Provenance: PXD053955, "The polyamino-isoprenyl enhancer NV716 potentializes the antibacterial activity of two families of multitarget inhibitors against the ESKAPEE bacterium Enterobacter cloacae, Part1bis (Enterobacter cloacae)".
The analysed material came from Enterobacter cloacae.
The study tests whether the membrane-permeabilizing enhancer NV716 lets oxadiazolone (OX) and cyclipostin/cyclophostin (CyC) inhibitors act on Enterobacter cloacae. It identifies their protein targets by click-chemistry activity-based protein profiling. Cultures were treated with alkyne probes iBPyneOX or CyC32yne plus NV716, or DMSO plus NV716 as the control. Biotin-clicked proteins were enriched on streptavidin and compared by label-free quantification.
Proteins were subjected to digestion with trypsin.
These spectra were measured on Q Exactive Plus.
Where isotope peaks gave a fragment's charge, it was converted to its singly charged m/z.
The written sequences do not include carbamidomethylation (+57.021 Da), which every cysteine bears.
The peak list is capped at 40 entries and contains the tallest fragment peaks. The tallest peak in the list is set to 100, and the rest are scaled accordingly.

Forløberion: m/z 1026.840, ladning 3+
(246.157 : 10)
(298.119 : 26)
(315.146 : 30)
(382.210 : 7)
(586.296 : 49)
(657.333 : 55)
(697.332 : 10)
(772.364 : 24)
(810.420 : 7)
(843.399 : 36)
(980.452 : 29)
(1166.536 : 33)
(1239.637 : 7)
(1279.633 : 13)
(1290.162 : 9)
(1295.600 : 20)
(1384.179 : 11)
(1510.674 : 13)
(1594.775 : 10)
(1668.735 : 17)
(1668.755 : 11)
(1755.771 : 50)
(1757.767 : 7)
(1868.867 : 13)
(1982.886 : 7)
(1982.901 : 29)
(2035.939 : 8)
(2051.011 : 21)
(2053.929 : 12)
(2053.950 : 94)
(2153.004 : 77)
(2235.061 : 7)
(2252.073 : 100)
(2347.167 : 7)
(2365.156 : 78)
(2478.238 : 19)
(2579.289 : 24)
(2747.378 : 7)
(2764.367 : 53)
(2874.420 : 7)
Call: WQGQTLIVVANLSGTSQEWHADAPGGEAR
Estimated probability: 99%
Elemental formula: C134H204N40O44; Order not shown by the fragments: W1-Q2, G3-Q4, G14-T15, S16-E18, P24-E27, A28-R29
Explained peaks: y2 at 246.157; b2-NH3 at 298.119; b2 at 315.146; y6 at 586.296; y7 at 657.333; b6-NH3 at 697.332; y8 at 772.364; b7-NH3 at 810.420; y9 at 843.399; y10 at 980.452; y11 at 1166.536; y14 at 1510.674; y16 at 1668.735; y17 at 1755.771; y18 at 1868.867; y19 at 1982.901; y20-H2O at 2035.939; y20 at 2053.929; y21 at 2153.004; y22-NH3 at 2235.061; y22 at 2252.073; y23-H2O at 2347.167; y23 at 2365.156; y24 at 2478.238; y25 at 2579.289; y27 at 2764.367; y28-H2O at 2874.420